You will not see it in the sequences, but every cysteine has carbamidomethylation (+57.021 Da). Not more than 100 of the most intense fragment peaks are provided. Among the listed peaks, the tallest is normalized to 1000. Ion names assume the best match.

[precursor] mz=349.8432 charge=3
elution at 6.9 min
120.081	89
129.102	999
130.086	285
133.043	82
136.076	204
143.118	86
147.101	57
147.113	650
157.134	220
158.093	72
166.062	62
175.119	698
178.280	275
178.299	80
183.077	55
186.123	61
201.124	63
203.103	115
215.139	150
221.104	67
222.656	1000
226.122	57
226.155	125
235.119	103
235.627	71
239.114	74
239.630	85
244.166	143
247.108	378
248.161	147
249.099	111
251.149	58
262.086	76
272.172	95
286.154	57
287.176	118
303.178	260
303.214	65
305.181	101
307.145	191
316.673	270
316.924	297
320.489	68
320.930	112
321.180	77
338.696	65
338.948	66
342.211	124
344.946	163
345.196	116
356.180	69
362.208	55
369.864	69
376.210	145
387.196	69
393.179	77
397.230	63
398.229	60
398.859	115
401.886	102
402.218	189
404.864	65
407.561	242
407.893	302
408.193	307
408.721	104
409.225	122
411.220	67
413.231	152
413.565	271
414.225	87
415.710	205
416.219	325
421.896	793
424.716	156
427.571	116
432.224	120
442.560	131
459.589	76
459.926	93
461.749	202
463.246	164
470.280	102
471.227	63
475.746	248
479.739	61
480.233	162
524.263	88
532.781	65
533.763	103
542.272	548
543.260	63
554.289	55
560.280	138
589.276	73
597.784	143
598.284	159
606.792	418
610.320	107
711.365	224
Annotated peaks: {"175.119": "y1 +R", "303.214": "y2 +K", "463.246": "y3 +C", "610.320": "y4 +F", "711.365": "y5 +T", "356.180": "y5++", "424.716": "y6++ +H", "158.093": "y1-NH3", "415.710": "y6-H2O++", "479.739": "y7-H2O++", "480.233": "y7-NH3++", "183.077": "b2-NH3", "524.263": "prec++", "120.081": "Imm-F", "133.043": "Imm-C(cam)"}
Match: AQHTFCKR (0.90)
PTMs: only the fixed ones
Molecular formula: C44H70N16O12S
Matched intensity: 14%
Bonds covered: 6 of 7
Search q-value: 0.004
Protein match: Centromere protein V (Cenpv, Q9CXS4)
Taxon: Mus musculus
Measured neutral mass: 1046.508 Da

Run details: The sample material stems from Mus musculus. The study asks how the NMD endonuclease SMG6 acts in male germ cells and whether it links to the chromatoid body and the piRNA pathway. Testis lysates from adult mice were immunoprecipitated with anti-SMG6, anti-SMG7 or rabbit IgG control, and the bound proteins were identified by mass spectrometry. Conditions of this sample: material: chromatoid body from testis; genotype: control (Smg6 floxed, Ngn3-Cre negative); extract: DDX4 immunoprecipitation (chromatoid body isolation). Cleaved with trypsin. Fragmentation was carried out by HCD, with LTQ Orbitrap Elite as the instrument.